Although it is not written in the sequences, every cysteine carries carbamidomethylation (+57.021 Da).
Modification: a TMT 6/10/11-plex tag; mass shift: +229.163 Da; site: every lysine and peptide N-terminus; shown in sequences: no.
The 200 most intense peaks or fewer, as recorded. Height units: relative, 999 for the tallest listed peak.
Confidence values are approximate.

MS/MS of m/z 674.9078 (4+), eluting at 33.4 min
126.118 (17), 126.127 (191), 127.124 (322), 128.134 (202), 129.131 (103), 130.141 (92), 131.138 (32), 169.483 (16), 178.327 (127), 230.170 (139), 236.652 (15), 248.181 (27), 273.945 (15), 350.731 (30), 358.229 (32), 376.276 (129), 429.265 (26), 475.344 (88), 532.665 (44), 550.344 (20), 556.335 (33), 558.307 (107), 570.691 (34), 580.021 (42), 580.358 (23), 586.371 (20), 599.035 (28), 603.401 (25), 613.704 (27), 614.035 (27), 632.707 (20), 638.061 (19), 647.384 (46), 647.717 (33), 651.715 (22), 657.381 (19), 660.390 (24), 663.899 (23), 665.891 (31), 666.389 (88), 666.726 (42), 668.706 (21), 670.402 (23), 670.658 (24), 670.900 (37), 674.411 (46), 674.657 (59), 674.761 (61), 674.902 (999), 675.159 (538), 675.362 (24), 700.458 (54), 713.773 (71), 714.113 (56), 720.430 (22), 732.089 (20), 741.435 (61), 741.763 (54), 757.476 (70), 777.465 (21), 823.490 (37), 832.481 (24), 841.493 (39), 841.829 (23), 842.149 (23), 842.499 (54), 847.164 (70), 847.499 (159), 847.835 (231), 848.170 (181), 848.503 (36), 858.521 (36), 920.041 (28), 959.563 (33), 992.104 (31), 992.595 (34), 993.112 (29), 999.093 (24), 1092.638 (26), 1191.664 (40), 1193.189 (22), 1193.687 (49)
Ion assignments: 376.276 y(1) +K | 475.344 y(2) +V | 603.401 y(3) +Q | 700.458 y(4) +P | 350.731 y(4)++ | 757.476 y(5) +G | 858.521 y(6) +T | 959.563 y(7) +T | 713.773 y(14)+++ | 358.229 b(1) +Q | 429.265 b(2) +A | 558.307 b(3) +E | 532.665 b(8)+++ | 556.335 b(9)+++ +A | 580.021 b(10)+++ +A | 920.041 b(11)++ +T | 613.704 b(11)+++ | 647.384 b(12)+++ +T | 999.093 b(13)++ +G | 666.389 b(13)+++ | 741.435 b(15)+++ +PQ | 586.371 y(3)-NH3 | 841.493 y(6)-NH3 | 1092.638 b(6)-NH3 | 670.402 p-H2O++++ | 670.658 p-NH3++++ | 230.170 intact tag | 126.118 reporter | 126.127 reporter | 127.124 reporter | 128.134 reporter | 129.131 reporter | 130.141 reporter | 131.138 reporter | 580.358 b(10)+++ isotope | 614.035 b(11)+++ isotope | 647.717 b(12)+++ isotope | 666.726 b(13)+++ isotope | 714.113 y(14)+++ isotope | 741.763 b(15)+++ isotope
Best candidate: QAEPPKKEAATTGPQVK
P(correct): 0.99
Mods: only the fixed ones
Molecular formula: C109[13C]16H210N26[15N]4O34
Cleavages seen: 12 of 16
Organism: Homo sapiens
Observed mass: 2695.602 Da
Residues whose order the peaks leave open: P4-E8

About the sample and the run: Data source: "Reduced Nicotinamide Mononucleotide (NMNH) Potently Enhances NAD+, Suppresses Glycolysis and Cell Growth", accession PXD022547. Origin (species): Homo sapiens. Conditions of this sample: material: cultured cells. Proteins were proteolysed with trypsin. Note that the data were acquired on Orbitrap Fusion Lumos with HCD fragmentation.